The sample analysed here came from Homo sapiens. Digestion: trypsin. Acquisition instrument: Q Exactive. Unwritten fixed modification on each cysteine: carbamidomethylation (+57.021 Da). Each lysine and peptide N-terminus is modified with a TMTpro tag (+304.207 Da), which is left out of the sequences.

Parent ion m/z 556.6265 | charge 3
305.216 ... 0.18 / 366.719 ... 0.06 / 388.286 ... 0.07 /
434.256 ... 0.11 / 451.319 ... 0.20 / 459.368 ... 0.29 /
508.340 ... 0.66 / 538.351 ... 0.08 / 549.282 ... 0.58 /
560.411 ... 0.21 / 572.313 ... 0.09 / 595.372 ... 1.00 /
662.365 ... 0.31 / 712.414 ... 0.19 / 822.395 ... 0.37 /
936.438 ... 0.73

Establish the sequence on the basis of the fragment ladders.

Neutral precursor mass: 1666.858 Da, from m/z 556.6265 at charge 3+.

The y ladder begins at 19.018 (water plus a proton) and is read from the C-terminus:
y1 451.319: +432.301 = K(+304.21)
y2 508.340: +57.021 = G
y3 595.372: +87.032 = S
The last y ion falls 1072.49 short of MH+, which corresponds to a gap (residues unknown)

b fragments, read from the N-terminus, starting with one proton (1.007):
b1 434.256: +433.249 = E with the terminal +304.21
b2 549.282: +115.026 = D
b3 662.365: +113.083 = L/I
b4 822.395: +160.030 = C(+57.02)
b5 936.438: +114.043 = N

From b 936.438, y 595.372 and the neutral mass: 137.06 = H

EDLCNHSGK is the matched peptide, and its calculated mass is 1666.859 Da. Caveat: nothing in these steps tells L from I.

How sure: confident
Labelled peaks:
cleaved tag	305.216
y4++	366.719
b1	434.256
y1	451.319
y2	508.340
b2	549.282
y3	595.372
b3	662.365
b4	822.395
b5	936.438